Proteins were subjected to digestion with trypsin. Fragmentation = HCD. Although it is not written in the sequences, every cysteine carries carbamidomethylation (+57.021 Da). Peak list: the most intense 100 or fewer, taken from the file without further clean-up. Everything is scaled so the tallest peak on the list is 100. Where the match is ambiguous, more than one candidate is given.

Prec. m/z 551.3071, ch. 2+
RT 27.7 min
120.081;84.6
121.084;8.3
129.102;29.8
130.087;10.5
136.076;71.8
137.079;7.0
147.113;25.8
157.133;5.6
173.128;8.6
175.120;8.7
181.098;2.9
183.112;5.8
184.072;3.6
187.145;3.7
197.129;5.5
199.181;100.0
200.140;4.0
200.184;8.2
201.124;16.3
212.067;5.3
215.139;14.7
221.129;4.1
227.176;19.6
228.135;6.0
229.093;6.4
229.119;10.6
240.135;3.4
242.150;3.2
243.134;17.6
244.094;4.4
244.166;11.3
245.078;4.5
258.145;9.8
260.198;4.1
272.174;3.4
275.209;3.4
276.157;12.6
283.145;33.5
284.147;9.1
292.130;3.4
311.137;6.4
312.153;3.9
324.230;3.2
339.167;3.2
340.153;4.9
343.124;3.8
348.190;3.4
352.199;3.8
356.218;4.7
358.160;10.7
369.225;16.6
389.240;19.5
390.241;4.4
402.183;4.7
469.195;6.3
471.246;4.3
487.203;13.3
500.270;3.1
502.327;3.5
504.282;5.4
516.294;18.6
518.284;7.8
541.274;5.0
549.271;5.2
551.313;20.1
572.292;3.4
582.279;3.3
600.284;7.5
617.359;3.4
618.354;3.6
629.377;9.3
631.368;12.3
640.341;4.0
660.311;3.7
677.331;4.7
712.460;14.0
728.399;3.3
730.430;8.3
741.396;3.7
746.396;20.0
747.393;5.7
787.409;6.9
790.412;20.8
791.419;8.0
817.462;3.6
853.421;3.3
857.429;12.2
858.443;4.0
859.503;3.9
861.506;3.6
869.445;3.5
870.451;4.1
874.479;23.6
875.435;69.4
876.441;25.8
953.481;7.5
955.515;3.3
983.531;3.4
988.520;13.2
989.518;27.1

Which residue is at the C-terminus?
Lysine, K.

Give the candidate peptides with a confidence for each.
LIEDIELEK (confidence 0.99)

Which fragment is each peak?
129.102,y1-H2O
130.087,y1-NH3
147.113,y1
199.181,a2
200.184,a2 isotope
227.176,b2
258.145,y2-H2O
276.157,y2
340.153,internal IED-H2O
356.218,b3
358.160,internal IED
389.240,y3
390.241,y3 isotope
471.246,b4
487.203,internal EDIE
500.270,y4-H2O
518.284,y4
631.368,y5
746.396,y6
747.393,y6 isotope
857.429,y7-H2O
875.435,y7
876.441,y7 isotope
988.520,y8
Probable second peptide in the scan: IDGSTIFPPR (2+, m/z 551.80): y1 175.120, b2 229.119, y2 272.174, y3 369.225, y4 516.294, y5 629.377, y6 730.430, y7 817.462, y8 874.479